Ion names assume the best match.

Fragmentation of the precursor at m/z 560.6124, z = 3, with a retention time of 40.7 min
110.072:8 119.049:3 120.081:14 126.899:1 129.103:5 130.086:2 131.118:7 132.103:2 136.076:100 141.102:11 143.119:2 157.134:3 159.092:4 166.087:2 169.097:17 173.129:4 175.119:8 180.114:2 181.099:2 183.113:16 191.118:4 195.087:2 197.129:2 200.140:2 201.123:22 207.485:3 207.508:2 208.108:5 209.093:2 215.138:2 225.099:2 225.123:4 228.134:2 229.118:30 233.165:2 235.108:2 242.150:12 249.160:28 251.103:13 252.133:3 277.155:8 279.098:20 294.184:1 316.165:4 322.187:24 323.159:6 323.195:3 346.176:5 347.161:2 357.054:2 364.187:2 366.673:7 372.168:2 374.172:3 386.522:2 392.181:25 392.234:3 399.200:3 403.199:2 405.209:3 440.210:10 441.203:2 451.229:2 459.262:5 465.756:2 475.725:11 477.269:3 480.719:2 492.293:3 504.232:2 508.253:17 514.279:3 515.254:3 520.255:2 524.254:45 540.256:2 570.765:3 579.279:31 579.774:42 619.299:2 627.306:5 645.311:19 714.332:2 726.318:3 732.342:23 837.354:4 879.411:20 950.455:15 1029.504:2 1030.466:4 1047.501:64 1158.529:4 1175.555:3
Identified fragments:
m/z 175.119: y1+ +R
m/z 322.187: y2+ +F
m/z 451.229: y3+ +E
m/z 508.253: y4+ +G
m/z 645.311: y5+ +H
m/z 323.159: y5++
m/z 732.342: y6+ +S
m/z 366.673: y6++
m/z 879.411: y7+ +F
m/z 440.210: y7++
m/z 950.455: y8+ +A
m/z 475.725: y8++
m/z 1047.501: y9+ +P
m/z 524.254: y9++
m/z 1175.555: y10+ +Q
m/z 229.118: b2+ +LD
m/z 392.181: b3+ +Y
m/z 627.306: y5-H2O+
m/z 714.332: y6-H2O+
m/z 1030.466: y9-NH3+
m/z 515.254: y9-H2O++
m/z 1158.529: y10-NH3+
m/z 579.279: y10-H2O++
m/z 579.774: y10-NH3++
m/z 374.172: b3-H2O+
m/z 201.123: a2+
m/z 364.187: a3+
m/z 141.102: PA-CO internal
m/z 169.097: PA internal
m/z 195.087: HG internal
m/z 225.099: SH internal
m/z 235.108: FS internal
m/z 242.150: LQ internal
m/z 249.160: YL-CO internal
m/z 251.103: DY-CO internal
m/z 277.155: YL internal
m/z 279.098: DY internal
m/z 316.165: PAF internal
m/z 372.168: FSH internal
m/z 403.199: PAFS internal
m/z 540.256: PAFSH internal
m/z 110.072: imm H
m/z 120.081: imm F
m/z 136.076: imm Y
First choice: LDYLQPAFSHGEFR
Probability correct: 99%
Modifications: none; Elemental formula: C78H110N20O22; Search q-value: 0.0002; Order not shown by the fragments: L1-D2

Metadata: Proteins were proteolysed with trypsin. Instrument used: Q Exactive. Fragmentation used: HCD.